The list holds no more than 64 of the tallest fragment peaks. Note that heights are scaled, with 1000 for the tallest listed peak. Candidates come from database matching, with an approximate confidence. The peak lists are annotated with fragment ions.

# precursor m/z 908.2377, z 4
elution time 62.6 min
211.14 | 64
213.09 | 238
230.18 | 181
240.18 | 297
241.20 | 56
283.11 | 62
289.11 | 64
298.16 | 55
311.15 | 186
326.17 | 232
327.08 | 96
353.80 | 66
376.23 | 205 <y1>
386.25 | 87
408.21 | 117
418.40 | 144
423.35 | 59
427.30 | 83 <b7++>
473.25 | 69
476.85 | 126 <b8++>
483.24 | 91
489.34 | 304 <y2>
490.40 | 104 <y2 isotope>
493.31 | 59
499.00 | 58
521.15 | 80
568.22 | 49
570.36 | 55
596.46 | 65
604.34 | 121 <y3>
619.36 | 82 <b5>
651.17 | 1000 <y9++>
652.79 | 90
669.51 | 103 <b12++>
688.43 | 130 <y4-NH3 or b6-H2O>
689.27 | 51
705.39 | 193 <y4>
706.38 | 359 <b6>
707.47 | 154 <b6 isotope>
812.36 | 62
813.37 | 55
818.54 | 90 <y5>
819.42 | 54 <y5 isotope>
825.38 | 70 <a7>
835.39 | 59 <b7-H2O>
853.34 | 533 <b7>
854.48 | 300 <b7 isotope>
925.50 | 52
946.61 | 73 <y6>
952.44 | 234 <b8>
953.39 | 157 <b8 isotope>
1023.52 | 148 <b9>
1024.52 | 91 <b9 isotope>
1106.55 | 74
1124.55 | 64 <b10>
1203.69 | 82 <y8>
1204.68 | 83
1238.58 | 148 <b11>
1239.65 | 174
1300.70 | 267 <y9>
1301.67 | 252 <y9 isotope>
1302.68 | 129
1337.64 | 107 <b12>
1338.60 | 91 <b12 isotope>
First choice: (tmt)-TSSGGSFVATNVPAAAPIPDLFPPC(cam)QITDLK(tmt)
Conf.: 99%
Modified residues: a TMT 6/10/11-plex tag on the N-terminus, carbamidomethylation on C25 and a TMT 6/10/11-plex tag on K31; Calculated monoisotopic mass: 3628.9217 Da; Mass error: +0.0 ppm; Bond coverage: 16 of 30; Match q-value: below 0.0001; From protein: Calcium-activated chloride channel regulator 1 (Clca1, Q9D7Z6); Position in protein: 730-760; Observed mass: 3628.922 Da

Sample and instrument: The sample is from Mus musculus. Proteins were cut into peptides with trypsin. Spectra from Orbitrap Eclipse. Expect fragment mass errors of up to 0.5 m/z.